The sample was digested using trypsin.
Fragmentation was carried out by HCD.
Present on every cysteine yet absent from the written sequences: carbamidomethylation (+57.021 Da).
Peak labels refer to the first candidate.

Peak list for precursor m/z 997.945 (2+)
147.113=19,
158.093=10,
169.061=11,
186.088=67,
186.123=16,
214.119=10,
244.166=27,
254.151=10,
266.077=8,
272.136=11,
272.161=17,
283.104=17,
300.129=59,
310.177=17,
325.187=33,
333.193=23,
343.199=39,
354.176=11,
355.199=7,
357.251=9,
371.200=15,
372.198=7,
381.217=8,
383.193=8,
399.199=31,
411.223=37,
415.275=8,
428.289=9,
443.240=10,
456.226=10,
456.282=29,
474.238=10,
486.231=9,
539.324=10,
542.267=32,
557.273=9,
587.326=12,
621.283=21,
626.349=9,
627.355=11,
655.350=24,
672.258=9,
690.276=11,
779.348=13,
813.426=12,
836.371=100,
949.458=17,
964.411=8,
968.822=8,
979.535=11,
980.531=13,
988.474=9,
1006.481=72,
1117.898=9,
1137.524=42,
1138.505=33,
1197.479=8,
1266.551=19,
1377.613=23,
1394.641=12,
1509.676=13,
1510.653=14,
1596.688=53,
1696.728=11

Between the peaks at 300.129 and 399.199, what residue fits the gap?
The gap comes to 99.070. The residue that fits is valine (V), residue mass 99.068.

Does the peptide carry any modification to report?
No.

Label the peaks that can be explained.
y1 (147.113), y2 (333.193), y4 (621.283), y6 (779.348), y7 (836.371), y8 (949.458), y9 (1006.481), y10 (1137.524), y11 (1266.551), y14 (1596.688), b2 (186.088), b3 (300.129), b4 (399.199), b5 (486.231), y3-H2O (443.240), y9-H2O (988.474), y12-NH3 (1377.613), b2-NH3 (169.061), b3-NH3 (283.104), a2 (158.093), a3 (272.136), int(NV-CO) (186.123), int(NV) (214.119)

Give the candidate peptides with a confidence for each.
NANVSDQEMGIGGTCQWK
Confidence: 99%

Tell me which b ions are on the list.
b2, b3, b4 and b5.

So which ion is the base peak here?
Ion y7 is the peak at m/z 836.371: the last 7 residues (GGTCQWK), charge 1+.